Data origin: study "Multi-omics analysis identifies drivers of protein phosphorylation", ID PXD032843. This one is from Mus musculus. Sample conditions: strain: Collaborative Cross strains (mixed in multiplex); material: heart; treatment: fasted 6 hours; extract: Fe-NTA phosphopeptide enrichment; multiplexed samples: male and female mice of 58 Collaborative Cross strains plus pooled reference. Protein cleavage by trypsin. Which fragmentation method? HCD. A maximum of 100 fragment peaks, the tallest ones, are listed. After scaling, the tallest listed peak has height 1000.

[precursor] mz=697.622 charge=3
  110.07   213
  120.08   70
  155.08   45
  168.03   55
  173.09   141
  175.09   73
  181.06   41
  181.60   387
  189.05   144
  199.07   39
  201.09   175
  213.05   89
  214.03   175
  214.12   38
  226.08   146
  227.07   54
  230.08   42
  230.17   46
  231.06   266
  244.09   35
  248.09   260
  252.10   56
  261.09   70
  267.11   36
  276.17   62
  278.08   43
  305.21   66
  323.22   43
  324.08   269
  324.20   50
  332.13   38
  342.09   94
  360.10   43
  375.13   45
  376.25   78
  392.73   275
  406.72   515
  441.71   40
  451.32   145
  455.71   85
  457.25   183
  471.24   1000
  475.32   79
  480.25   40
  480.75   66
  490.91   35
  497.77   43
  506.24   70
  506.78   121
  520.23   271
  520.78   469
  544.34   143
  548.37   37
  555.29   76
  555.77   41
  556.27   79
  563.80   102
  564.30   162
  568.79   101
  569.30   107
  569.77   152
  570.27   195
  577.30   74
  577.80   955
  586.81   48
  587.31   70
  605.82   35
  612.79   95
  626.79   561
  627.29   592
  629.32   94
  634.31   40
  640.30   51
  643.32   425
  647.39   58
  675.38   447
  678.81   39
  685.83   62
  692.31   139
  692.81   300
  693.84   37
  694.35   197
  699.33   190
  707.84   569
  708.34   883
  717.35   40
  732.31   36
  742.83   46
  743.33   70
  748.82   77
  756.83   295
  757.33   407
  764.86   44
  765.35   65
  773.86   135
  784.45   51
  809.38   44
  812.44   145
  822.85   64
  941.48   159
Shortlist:
1. [TMTpro]-AVS[Phospho]MHEVNMEMAEND: secure, 99%
Formula: C75[13C]7H133N20[15N]2O33PS3
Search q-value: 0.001
Specificity: one end was not made by the enzyme
Peak labels:
| m/z | ion |
|---|---|
| 110.07 | immonium H |
| 173.09 | internal-AE-CO |
| 201.09 | internal-AE |
| 214.12 | internal-VN |
| 226.08 | internal-EN-H2O |
| 230.08 | y2-H2O |
| 231.06 | y2-NH3 |
| 244.09 | internal-EN |
| 248.09 | y2 |
| 261.09 | internal-ME |
| 267.11 | internal-HE |
| 305.21 | whole tag |
| 332.13 | internal-EMA |
| 360.10 | y3-NH3 |
| 375.13 | internal-NME |
| 376.25 | b1 |
| 406.72 | b5-H3PO4^2 |
| 455.71 | b5^2 |
| 471.24 | b6-H3PO4^2 |
| 475.32 | b2 |
| 520.23 | b6^2 |
| 520.78 | b7-H3PO4^2 |
| 544.34 | b3-H3PO4 |
| 569.77 | b7^2 |
| 570.27 | b7^2 M+1 |
| 577.80 | b8-H3PO4^2 |
| 626.79 | b8^2 |
| 627.29 | b8^2 M+1 |
| 643.32 | b9-H3PO4^2 |
| 675.38 | b4-H3PO4 |
| 692.31 | b9^2 |
| 707.84 | b10-H3PO4^2 |
| 708.34 | b10-H3PO4^2 M+1 |
| 756.83 | b10^2 |
| 757.33 | b10^2 M+1 |
| 812.44 | b5-H3PO4 |
| 941.48 | b6-H3PO4 |